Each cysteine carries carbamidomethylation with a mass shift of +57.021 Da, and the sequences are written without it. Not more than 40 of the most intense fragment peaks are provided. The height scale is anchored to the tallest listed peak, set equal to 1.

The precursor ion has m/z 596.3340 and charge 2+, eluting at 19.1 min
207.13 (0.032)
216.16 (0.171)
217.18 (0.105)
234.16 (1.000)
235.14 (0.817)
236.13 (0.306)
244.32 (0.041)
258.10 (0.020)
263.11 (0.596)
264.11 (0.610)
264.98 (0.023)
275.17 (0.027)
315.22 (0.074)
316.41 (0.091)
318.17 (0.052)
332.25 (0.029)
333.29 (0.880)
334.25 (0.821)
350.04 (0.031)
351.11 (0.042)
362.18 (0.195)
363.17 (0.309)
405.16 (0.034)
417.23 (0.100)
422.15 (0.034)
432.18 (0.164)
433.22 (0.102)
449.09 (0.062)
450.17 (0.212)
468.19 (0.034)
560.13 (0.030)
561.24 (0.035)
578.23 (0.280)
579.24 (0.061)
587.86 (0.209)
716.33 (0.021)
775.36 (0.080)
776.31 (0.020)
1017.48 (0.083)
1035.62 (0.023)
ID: RGYVALDNKR
Confidence: 90%
Elemental formula: C51H86N18O15
Mass error: +1.2 ppm
Explained intensity: 4%
Backbone bonds with an ion: 4 of 9
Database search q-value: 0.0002
Source protein: DNA topoisomerase 1 (topA, P39814)
Protein's organism: Bacillus subtilis
Order not fixed by the main ion series: G2-V4, A5-D7, N8-K9
Interpreted peaks:
207.13 (0.032) [?]
216.16 (0.171) [?]
217.18 (0.105) [?]
234.16 (1.000) [?]
235.14 (0.817) [?]
236.13 (0.306) [?]
244.32 (0.041) [?]
258.10 (0.020) [?]
263.11 (0.596) [?]
264.11 (0.610) [?]
264.98 (0.023) [?]
275.17 (0.027) [?]
315.22 (0.074) [?]
316.41 (0.091) [?]
318.17 (0.052) [?]
332.25 (0.029) [?]
333.29 (0.880) [?]
334.25 (0.821) [?]
350.04 (0.031) [?]
351.11 (0.042) [?]
362.18 (0.195) [?]
363.17 (0.309) [?]
405.16 (0.034) [?]
417.23 (0.100) [y3]
422.15 (0.034) [?]
432.18 (0.164) [?]
433.22 (0.102) [?]
449.09 (0.062) [?]
450.17 (0.212) [?]
468.19 (0.034) [?]
560.13 (0.030) [?]
561.24 (0.035) [?]
578.23 (0.280) [?]
579.24 (0.061) [?]
587.86 (0.209) [?]
716.33 (0.021) [y6]
775.36 (0.080) [b7]
776.31 (0.020) [b7 iso1]
1017.48 (0.083) [b9]
1035.62 (0.023) [y9]

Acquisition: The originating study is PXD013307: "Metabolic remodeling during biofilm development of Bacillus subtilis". The biological material was derived from Bacillus subtilis subsp. subtilis NCIB 3610 = ATCC 6051 = DSM 10. The sample: strain: NCIB 3610; material: pellicle biofilm cells; time: 28 h. Peptides were produced with trypsin as the protease. MS2 fragmentation method: HCD. Fragment tolerance: 0.5 m/z.